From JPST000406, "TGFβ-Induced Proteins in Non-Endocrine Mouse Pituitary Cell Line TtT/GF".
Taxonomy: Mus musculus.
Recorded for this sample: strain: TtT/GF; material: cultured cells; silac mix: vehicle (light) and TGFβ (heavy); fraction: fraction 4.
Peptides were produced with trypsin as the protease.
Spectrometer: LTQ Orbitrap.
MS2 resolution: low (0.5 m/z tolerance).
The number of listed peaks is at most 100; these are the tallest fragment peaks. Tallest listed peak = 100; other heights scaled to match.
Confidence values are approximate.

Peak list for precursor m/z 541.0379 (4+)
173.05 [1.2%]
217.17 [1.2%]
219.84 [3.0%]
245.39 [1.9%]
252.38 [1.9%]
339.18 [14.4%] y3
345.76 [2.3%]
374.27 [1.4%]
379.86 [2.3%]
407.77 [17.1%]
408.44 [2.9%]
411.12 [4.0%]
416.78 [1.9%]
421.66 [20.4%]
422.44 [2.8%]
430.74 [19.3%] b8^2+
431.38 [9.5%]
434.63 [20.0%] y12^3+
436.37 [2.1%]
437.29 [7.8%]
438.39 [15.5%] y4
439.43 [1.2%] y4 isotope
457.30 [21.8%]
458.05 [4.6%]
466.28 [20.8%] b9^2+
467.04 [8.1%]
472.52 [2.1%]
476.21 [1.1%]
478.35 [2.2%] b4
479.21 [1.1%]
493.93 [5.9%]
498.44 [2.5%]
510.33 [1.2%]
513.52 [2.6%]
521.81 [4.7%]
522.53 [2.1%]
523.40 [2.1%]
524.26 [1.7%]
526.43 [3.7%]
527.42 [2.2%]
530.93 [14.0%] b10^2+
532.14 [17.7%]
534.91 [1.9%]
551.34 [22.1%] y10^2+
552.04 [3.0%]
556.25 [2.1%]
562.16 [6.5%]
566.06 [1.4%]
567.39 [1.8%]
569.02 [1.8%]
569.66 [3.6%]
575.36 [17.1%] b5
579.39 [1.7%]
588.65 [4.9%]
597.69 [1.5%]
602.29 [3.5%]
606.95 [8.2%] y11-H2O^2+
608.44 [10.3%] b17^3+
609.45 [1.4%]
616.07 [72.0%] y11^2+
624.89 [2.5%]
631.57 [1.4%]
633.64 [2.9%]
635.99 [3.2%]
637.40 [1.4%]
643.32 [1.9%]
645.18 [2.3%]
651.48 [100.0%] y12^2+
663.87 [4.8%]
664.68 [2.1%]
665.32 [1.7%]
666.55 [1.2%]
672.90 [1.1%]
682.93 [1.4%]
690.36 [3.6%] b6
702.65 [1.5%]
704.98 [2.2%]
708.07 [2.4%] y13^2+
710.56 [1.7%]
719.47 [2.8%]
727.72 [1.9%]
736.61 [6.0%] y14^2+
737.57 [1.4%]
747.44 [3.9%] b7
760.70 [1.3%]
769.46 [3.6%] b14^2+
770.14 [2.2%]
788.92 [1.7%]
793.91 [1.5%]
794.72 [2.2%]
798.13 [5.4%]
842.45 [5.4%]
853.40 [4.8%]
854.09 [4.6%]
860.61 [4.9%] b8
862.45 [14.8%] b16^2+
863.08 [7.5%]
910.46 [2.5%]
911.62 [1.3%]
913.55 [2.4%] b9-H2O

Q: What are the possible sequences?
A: AR(+6.02)PFPDGLAEDIDK(+6.02)GEVSAR(+6.02)
Certainty: 0.99
Other candidates: none in contention

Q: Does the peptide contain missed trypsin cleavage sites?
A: Missed cleavages: none.